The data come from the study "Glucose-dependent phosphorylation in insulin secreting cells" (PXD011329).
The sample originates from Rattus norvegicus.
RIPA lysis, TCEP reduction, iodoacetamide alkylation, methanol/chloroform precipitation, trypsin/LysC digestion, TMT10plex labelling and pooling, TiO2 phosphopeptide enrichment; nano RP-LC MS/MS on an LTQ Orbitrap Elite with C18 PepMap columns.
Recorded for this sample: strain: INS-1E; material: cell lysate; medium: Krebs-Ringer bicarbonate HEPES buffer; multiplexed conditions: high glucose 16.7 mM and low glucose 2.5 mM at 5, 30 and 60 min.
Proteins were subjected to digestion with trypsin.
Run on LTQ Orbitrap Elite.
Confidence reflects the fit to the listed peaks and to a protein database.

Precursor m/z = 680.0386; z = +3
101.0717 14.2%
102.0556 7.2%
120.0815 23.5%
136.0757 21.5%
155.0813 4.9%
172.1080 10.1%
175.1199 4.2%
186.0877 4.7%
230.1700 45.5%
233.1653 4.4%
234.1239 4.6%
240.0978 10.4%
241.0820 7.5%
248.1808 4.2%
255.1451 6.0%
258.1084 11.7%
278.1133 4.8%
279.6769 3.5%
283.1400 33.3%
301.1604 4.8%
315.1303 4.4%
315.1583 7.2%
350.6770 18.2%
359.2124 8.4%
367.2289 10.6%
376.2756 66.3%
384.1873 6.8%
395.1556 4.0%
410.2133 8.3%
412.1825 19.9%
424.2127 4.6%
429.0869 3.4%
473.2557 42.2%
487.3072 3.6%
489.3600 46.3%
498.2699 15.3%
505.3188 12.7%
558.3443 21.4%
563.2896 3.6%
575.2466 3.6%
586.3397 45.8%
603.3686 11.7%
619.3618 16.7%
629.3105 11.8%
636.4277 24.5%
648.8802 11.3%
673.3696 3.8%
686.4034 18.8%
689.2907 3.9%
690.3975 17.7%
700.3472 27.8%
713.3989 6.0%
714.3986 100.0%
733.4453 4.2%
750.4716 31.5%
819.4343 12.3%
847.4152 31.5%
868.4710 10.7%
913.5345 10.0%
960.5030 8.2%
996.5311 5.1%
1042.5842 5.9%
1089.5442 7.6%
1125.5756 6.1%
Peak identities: y1 = 376.28 | y2 = 489.36 | y3 = 636.43 | y4 = 750.47 | y5 = 913.53 | y6 = 1042.58 | b1 = 359.21 | b2 = 473.26 | b3 = 586.34 | b4 = 714.40 | b6 = 868.47 | b7 = 996.53 | b8 = 1125.58 | y4-17 = 733.45 | y4-17(2+) = 367.23 | a3 = 558.34 | a4 = 686.40 | int PG = 155.08 | int GQ = 186.09 | int QE-18 = 240.10 | int QE = 258.11 | int YN = 278.11 | int QPG = 283.14 | int GQE = 315.13 | int PGQE = 412.18 | int PGQEY = 575.25 | int PGQEYN = 689.29 | imm. Q = 101.07 | imm. E = 102.06 | imm. F = 120.08 | imm. Y = 136.08 | intact tag = 230.17
Putative peptide: [TMT6plex]-ENIQPGQEYNFLK[TMT6plex]
Confidence: 0.99
PTMs: a TMT 6/10/11-plex tag on the N-terminus and a TMT 6/10/11-plex tag on K13 | Monoisotopic mass: 2037.0937 Da | Matched intensity: 69% | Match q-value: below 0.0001 | Measured neutral mass: 2037.094 Da | Order not fixed by the main ion series: P5-G6